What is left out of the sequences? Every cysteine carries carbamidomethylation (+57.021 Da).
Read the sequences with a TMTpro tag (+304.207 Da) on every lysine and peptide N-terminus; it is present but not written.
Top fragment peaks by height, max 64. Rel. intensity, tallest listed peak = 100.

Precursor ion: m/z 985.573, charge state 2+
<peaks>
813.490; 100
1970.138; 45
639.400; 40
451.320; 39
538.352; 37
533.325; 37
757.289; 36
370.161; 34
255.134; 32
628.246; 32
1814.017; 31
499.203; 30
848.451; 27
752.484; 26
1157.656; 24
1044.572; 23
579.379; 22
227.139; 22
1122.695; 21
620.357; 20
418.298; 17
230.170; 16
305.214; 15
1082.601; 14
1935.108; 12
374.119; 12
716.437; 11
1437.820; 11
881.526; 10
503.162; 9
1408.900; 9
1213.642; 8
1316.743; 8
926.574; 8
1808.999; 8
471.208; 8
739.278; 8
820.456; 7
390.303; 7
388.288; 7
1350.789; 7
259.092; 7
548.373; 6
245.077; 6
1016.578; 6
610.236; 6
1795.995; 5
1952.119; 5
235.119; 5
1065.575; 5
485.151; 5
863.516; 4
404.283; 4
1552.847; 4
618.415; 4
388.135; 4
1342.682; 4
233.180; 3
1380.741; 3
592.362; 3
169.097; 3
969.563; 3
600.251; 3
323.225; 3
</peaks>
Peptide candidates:
1) IDSPMPVIPHQK 0.99
Modified residues: only the fixed ones | Molecular formula: C77[13C]14H150N18[15N]4O23S | Share of listed intensity explained: 46% | Bonds covered: 9 of 11 | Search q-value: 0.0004 | From protein: LIM domain-binding protein 3-like isoform X1 (LOC103060090, A0A9F5MYT2) | Location: 96-107 | Taxon: Python bivittatus | Precursor neutral mass: 1969.131 Da
Peaks accounted for:
813.490 y4
1970.138 prec
451.320 y1
533.325 b2
848.451 b5
1157.656 b8
1044.572 b7
579.379 y2
1122.695 y7
620.357 b3
418.298 b1
305.214 cleaved tag
716.437 y3
1437.820 y10
926.574 y5
820.456 a5
390.303 a1
1350.789 y9
1016.578 a7
1552.847 y11
592.362 a3

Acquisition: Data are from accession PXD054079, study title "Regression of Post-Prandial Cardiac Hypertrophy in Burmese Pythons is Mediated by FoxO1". Organism: Python bivittatus. The sample: material: heart ventricle tissue; mixed: pooled feeding timepoints (TMT multiplex). Proteolysis was carried out with trypsin. The experiment used Q Exactive HF-X as its mass spectrometer. Note that fragments of known charge are reported as if singly charged.